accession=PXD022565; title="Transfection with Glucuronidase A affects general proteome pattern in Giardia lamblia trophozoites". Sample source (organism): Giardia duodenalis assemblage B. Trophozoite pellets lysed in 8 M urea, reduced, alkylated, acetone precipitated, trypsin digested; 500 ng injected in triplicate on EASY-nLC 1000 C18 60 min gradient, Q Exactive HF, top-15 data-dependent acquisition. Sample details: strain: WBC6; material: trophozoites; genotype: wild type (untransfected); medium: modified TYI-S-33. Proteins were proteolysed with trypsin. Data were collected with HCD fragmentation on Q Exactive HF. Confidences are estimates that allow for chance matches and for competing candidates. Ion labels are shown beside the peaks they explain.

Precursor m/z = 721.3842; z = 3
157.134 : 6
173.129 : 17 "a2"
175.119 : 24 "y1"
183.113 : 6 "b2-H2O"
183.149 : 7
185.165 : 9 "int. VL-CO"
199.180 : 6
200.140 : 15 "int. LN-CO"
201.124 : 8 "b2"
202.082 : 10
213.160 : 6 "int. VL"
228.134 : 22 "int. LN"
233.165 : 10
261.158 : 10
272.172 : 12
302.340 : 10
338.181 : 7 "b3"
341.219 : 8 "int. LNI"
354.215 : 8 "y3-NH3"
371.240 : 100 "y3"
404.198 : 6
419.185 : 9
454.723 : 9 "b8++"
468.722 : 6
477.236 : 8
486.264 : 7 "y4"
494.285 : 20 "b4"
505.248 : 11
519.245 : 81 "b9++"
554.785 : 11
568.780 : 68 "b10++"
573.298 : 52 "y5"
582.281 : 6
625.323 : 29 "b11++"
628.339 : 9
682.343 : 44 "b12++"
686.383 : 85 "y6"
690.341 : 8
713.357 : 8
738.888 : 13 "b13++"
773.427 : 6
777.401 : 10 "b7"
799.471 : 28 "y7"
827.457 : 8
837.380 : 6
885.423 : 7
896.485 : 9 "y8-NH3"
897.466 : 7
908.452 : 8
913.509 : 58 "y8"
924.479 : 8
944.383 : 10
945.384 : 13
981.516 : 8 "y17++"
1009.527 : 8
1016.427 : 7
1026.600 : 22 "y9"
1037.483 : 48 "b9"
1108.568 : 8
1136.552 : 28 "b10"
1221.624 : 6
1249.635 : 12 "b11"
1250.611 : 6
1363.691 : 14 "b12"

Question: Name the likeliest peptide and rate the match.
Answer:
* SLHRPGEMEVLNILSDPVR | 0.99

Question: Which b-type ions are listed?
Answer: b2, b3, b4, b7, b8, b9, b10, b11, b12 and b13.

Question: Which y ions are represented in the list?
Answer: y1, y3, y4, y5, y6, y7, y8, y9 and y17.

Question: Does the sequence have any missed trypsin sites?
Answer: None.

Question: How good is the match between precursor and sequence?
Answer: Calculated m/z: 721.3844; error: -0.3 ppm.